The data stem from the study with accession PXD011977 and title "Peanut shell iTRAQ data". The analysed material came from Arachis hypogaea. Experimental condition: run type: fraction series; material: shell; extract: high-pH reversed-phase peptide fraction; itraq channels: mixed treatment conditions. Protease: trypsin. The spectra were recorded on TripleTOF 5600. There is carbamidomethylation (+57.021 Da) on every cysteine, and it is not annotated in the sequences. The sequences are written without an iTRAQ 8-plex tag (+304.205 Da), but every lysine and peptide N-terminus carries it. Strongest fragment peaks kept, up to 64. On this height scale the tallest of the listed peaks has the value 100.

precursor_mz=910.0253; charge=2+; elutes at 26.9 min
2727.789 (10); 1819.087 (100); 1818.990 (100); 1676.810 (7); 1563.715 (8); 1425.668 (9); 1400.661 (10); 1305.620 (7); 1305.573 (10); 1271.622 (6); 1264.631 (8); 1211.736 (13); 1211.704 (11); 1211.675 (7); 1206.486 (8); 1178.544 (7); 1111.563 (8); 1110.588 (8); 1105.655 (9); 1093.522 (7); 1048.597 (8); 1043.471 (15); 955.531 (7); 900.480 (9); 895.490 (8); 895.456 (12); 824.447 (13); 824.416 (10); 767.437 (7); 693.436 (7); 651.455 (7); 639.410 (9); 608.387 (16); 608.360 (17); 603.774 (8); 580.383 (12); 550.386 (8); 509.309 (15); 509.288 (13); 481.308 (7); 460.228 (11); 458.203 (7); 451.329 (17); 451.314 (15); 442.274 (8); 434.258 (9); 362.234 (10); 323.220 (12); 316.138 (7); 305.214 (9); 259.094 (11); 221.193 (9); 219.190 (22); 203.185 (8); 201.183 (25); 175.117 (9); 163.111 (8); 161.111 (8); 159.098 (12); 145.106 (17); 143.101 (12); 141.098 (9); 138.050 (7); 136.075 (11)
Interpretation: GFVPFSQISTK
Assignment confidence: 90%
PTMs: only the fixed ones; Elemental formula: C71[13C]14H135N19[15N]2O22; Calculated mass: 1818.0501 Da; Explained intensity: 13%; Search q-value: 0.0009
Labelled peaks: 451.314 [y_1+]; 639.410 [y_3+]; 1211.704 [y_8+]; 362.234 [b_1+]; 509.309 [b_2+]; 608.360 [b_3+]; 481.308 [a_2+]; 580.383 [a_3+]; 305.214 [intact tag]